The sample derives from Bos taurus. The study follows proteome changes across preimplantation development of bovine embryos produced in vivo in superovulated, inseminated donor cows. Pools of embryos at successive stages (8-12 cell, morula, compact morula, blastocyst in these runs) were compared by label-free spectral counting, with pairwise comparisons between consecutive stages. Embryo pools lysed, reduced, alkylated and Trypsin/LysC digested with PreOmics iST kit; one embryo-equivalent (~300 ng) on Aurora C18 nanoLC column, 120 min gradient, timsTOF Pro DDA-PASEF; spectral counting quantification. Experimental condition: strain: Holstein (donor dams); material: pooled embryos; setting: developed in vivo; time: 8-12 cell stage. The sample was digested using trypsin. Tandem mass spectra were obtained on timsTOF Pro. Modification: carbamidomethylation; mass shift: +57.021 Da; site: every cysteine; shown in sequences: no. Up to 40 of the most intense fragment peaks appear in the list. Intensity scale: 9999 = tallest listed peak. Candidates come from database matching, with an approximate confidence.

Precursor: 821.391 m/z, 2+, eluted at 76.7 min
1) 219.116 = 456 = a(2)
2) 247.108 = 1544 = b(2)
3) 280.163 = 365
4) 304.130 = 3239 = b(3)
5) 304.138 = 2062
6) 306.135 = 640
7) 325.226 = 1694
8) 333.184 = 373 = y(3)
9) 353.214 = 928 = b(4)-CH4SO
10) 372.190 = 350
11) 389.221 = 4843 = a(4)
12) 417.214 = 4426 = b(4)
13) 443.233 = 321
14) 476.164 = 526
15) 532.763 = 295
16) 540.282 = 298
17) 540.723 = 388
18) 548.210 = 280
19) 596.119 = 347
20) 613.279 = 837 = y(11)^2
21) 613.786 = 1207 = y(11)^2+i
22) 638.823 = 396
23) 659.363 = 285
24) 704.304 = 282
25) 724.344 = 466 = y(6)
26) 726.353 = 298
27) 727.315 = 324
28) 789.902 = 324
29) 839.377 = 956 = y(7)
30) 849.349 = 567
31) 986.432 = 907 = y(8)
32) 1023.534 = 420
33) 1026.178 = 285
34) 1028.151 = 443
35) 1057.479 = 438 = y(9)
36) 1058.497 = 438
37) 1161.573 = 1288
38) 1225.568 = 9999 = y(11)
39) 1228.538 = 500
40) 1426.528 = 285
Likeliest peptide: M[Oxidation]VGIPAAFDMM[Oxidation]LTGR
Certainty: 55%
Alternative assignments: M[Oxidation]VGIPAAFDM[Oxidation]MLTGR 45%
These differ only in where the modification sits.
From protein: enoyl-CoA hydratase (HADHA, A0A3Q1NDR1); Residues: 199-213